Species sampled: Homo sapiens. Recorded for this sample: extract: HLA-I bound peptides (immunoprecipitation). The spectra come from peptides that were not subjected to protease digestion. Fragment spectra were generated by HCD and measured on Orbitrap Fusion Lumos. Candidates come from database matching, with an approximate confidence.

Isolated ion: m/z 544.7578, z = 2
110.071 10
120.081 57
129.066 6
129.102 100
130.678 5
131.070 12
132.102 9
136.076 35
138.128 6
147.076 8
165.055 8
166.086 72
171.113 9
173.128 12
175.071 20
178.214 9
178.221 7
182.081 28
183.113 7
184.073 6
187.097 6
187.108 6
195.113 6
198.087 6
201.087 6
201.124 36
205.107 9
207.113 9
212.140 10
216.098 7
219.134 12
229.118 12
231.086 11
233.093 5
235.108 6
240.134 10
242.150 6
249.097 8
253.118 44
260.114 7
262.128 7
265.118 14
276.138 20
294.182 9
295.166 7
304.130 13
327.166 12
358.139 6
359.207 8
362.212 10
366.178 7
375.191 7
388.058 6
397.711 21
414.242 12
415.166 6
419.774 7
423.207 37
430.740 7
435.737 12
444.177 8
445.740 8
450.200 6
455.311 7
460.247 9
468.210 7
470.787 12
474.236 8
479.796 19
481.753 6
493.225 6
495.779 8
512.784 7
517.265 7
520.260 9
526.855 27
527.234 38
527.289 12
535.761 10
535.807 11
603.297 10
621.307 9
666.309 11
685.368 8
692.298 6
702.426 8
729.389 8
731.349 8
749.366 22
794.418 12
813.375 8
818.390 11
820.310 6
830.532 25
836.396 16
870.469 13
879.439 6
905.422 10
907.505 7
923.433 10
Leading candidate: M(ox)KFPTQSSF
Probability: 0.99
Calculated monoisotopic mass: 1087.5008 Da | Precursor error: +0.2 ppm | Intensity explained: 32% | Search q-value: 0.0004 | Source protein: Protein TANC2 (TANC2, Q9HCD6) | Location: 693-701 | Species: Homo sapiens | Precursor neutral mass: 1087.501 Da
Fragment ions: 120.081 = imm F, 166.086 = y1, 212.140 = b2-CH4SO, 235.108 = y2-H2O, 253.118 = y2, 276.138 = b2, 327.166 = PTQ internal, 359.207 = b3-CH4SO, 366.178 = b6-H2O(2+), 423.207 = b3, 450.200 = y4-H2O, 468.210 = y4, 474.236 = FPTQ internal, 520.260 = b4, 603.297 = b5-H2O, 621.307 = b5, 666.309 = y6, 685.368 = b6-CH4SO, 731.349 = b6-H2O, 749.366 = b6, 813.375 = y7, 818.390 = b7-H2O, 836.396 = b7, 905.422 = b8-H2O, 923.433 = b8